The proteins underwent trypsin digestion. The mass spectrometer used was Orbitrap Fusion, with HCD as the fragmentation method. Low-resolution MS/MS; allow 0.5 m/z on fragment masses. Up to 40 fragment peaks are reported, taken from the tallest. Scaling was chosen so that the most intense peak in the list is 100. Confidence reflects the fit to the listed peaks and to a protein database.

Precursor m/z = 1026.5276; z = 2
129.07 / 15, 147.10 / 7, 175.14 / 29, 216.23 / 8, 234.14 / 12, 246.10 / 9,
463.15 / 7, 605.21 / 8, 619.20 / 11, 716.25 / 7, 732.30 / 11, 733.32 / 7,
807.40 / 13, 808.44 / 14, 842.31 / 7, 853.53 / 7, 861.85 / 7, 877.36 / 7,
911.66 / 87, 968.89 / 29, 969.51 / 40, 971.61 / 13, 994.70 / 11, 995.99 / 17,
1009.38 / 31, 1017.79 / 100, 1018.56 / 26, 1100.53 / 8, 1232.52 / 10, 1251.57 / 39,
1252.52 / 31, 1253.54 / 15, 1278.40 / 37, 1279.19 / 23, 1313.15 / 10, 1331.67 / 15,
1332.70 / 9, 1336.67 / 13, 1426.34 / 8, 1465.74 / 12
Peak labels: 175.14 (y1), 605.21 (b10^2+), 716.25 (b6), 861.85 (y15^2+), 911.66 (y16^2+), 968.89 (y17^2+), 971.61 (y9), 1017.79 (precursor-18^2+), 1100.53 (y10), 1336.67 (y12), 1465.74 (y13)
Candidate peptides:
* DDVTREHVEQILAAQATR (secure, 99%)
Chemical formula: C85H142N28O31
Intensity explained: 41%
Bond coverage: 9 of 17
Neutral mass: 2051.041 Da
Stretches of unproven order: T4-R5, H7-V8, I11-T17